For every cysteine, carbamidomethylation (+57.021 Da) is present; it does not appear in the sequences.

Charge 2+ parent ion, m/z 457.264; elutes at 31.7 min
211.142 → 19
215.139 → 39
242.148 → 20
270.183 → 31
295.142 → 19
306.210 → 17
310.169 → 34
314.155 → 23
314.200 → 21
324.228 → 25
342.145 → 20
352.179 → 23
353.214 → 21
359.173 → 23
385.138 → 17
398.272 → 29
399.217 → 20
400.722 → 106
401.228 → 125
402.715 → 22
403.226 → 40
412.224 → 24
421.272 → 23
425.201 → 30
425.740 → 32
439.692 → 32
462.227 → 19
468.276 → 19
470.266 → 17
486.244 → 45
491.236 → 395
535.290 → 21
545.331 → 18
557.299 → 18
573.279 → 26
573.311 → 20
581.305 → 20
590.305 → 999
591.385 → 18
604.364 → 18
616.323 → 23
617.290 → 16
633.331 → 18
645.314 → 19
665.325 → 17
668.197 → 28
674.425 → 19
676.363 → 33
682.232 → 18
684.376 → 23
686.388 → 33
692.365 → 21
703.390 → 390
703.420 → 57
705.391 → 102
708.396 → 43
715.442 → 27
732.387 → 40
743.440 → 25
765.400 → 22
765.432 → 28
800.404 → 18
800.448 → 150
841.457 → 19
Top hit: LPIVGMGAR
Chance of being right: 0.95
Chemical formula: C40H72N12O10S; Calculated monoisotopic mass: 912.5215 Da; Matched intensity: 58%; Backbone bonds with an ion: 4 of 8; Source protein: pyridoxal kinase (CCNA_00256, A0A0H3C5I0); Protein positions: 261-269; Precursor neutral mass: 912.513 Da; Order taken from the database: G5-R9
Ion assignments:
211.142  b2
270.183  int(IVG)
324.228  b3
400.722  y8++
491.236  y5
573.279  y6-NH3
590.305  y6
703.390  y7
800.448  y8

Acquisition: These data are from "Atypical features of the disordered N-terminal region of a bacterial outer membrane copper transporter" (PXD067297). Sampled organism(s): Caulobacter vibrioides NA1000. Conditions of this sample: strain: NA1000; medium: PYE. Proteolysis was carried out with trypsin. The instrument used was timsTOF Pro.